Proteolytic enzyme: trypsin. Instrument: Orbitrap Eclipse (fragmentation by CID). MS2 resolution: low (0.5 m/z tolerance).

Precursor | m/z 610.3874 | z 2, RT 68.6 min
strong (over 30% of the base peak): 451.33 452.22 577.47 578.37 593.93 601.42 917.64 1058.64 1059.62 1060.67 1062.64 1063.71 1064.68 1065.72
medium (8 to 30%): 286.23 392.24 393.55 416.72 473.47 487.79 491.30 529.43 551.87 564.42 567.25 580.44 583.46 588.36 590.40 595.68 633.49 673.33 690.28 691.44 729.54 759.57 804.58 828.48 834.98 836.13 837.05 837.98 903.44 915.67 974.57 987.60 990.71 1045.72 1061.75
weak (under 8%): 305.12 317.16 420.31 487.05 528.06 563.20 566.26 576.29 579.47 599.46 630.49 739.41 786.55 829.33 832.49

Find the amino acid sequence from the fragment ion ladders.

Precursor: m/z 610.3874; charge: 2+; neutral mass: 1218.760 Da.

y series, C-terminal end first, starting from the mass of water plus a proton (19.018):
y? 529.43: +510.41 = residues left unassigned
y? 630.49: +101.06 = T
y? 729.54: +99.05 = V
y? 828.48: +98.94 = V
Remaining mass between the last y ion and MH+: 391.29 = S with the terminal +304.21

b ions: N-terminus first, starting mass one proton (1.007):
b1 392.24: +391.23 = S with the terminal +304.21
b2 491.30: +99.06 = V
b3 590.40: +99.10 = V
b4 691.44: +101.04 = T
b5 804.58: +113.14 = L/I
b6 917.64: +113.06 = L/I
b7 1045.72: +128.08 = Q
Mass difference, last b ion to MH+ minus H2O: 156.04 = R

The spectrum matches [+304.2071]-SVVTLLQR, whose calculated mass is 1218.762 Da. The steps do not tell L from I, so the letters chosen there are not shown by the ladders.

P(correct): 99%
Matched peaks:
  286.23 y2-NH3
  392.24 b1
  491.30 b2
  529.43 y4
  590.40 b3
  601.42 parent-H2O²⁺
  630.49 y5
  691.44 b4
  729.54 y6
  786.55 b5-H2O
  804.58 b5
  828.48 y7
  829.33 y7 M+1
  917.64 b6
  1045.72 b7